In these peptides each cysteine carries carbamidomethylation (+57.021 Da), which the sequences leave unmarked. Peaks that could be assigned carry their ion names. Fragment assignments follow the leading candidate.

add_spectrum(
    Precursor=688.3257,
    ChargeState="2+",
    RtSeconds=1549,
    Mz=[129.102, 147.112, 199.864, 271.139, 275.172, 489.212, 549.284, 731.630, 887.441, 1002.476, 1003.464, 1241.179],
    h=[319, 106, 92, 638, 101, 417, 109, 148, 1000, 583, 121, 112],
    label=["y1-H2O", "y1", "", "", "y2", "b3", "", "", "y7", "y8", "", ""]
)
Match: MK(gg)DPQCNLQK
Estimated confidence: high
PTMs: a diglycine remnant of ubiquitin on K2; Monoisotopic mass: 1374.6384 Da; Cleavages seen: 4 of 9; Protein match: NACHT, LRR and PYD domains-containing protein 3 (Nlrp3, Q8R4B8); Residues: 876-885; Precursor neutral mass: 1374.637 Da; Order taken from the database: M1-K2, P4-L8

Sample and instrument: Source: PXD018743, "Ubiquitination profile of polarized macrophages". The sample originates from Mus musculus. Sample details: material: macrophages; treatment: lipopolysaccharide; extract: K-ε-GG ubiquitin remnant peptide enrichment. The proteins underwent trypsin digestion. Instrument: Q Exactive (fragmentation by HCD).